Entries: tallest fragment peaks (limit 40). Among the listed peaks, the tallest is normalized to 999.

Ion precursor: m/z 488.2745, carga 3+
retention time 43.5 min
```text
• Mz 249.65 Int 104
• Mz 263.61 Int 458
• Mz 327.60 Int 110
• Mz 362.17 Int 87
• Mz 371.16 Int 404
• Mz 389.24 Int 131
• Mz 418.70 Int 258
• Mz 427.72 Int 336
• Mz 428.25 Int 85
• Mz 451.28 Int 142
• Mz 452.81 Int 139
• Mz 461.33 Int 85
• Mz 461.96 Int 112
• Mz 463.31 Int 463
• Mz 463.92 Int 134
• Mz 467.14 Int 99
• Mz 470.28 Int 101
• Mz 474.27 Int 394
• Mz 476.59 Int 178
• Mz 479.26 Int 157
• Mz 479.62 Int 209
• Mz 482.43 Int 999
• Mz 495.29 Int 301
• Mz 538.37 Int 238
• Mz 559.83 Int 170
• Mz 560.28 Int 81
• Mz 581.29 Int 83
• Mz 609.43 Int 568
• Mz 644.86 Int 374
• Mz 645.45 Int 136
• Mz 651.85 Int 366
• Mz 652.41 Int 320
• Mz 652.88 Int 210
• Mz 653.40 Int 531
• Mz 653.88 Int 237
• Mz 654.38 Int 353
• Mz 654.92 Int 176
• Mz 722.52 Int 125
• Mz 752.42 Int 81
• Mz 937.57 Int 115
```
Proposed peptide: (tmtpro)-RHLYDEVAR 99%
Calculated mass: 1461.8013 Da
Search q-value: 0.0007
Protein: Shikimate kinase (aroK, A0A291Q472)
Protein positions: 137-145
Species: Streptomyces formicae
Neutral mass: 1461.802 Da
Order not shown by the fragments: H2-L3, Y4-D5
Peak annotations:
```text
• Mz 249.65 Int 104 <none>
• Mz 263.61 Int 458 <none>
• Mz 327.60 Int 110 <none>
• Mz 362.17 Int 87 <none>
• Mz 371.16 Int 404 <none>
• Mz 389.24 Int 131 <none>
• Mz 418.70 Int 258 <none>
• Mz 427.72 Int 336 <none>
• Mz 428.25 Int 85 <none>
• Mz 451.28 Int 142 <none>
• Mz 452.81 Int 139 <none>
• Mz 461.33 Int 85 <b1>
• Mz 461.96 Int 112 <none>
• Mz 463.31 Int 463 <none>
• Mz 463.92 Int 134 <none>
• Mz 467.14 Int 99 <none>
• Mz 470.28 Int 101 <none>
• Mz 474.27 Int 394 <y4>
• Mz 476.59 Int 178 <none>
• Mz 479.26 Int 157 <none>
• Mz 479.62 Int 209 <none>
• Mz 482.43 Int 999 <p-H2O 3+>
• Mz 495.29 Int 301 <b5 2+>
• Mz 538.37 Int 238 <none>
• Mz 559.83 Int 170 <b6 2+>
• Mz 560.28 Int 81 <none>
• Mz 581.29 Int 83 <b2-NH3>
• Mz 609.43 Int 568 <b7 2+>
• Mz 644.86 Int 374 <b8 2+>
• Mz 645.45 Int 136 <none>
• Mz 651.85 Int 366 <none>
• Mz 652.41 Int 320 <none>
• Mz 652.88 Int 210 <none>
• Mz 653.40 Int 531 <none>
• Mz 653.88 Int 237 <none>
• Mz 654.38 Int 353 <none>
• Mz 654.92 Int 176 <none>
• Mz 722.52 Int 125 <none>
• Mz 752.42 Int 81 <y6>
• Mz 937.57 Int 115 <none>
```

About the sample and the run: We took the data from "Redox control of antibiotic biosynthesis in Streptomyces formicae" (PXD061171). The sample derives from Streptomyces formicae. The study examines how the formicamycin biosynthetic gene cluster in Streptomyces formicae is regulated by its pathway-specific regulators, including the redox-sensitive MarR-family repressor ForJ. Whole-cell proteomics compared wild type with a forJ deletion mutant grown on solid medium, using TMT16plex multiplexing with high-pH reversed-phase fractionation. Experimental condition: material: whole-cell biomass; medium: SFM agar; time: 5 days growth. The enzyme used for digestion was trypsin. Peptides were fragmented with CID and the spectra were recorded on Orbitrap Eclipse. Fragment tolerance: 0.5 m/z.